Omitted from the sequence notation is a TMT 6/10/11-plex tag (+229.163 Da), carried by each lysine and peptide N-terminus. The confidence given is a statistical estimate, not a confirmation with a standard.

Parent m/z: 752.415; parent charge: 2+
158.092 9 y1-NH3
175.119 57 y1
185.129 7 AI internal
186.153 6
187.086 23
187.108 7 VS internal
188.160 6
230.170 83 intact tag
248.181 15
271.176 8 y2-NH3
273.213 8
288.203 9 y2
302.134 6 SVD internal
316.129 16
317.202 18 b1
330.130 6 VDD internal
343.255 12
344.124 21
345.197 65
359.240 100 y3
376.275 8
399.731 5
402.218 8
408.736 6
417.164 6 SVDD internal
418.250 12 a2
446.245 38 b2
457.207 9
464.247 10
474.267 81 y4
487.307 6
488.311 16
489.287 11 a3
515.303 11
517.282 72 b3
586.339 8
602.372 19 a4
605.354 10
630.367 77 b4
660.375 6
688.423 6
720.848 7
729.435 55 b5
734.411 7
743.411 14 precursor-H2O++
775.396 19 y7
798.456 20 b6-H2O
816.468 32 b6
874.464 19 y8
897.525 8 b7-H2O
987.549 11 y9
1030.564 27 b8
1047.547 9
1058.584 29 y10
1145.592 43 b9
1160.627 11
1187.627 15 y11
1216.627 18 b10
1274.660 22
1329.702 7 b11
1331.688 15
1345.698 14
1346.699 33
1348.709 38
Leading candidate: SEAIVSVDDAIR, probability 0.99
Intensity explained: 68%
Bonds covered: 10 of 11
Stretches of unproven order: V7-D8

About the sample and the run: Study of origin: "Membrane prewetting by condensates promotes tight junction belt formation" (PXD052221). Sample from Canis lupus familiaris. Recorded for this sample: strain: MDCK-II. Proteins were proteolysed with trypsin. Data acquired on Orbitrap Fusion Lumos.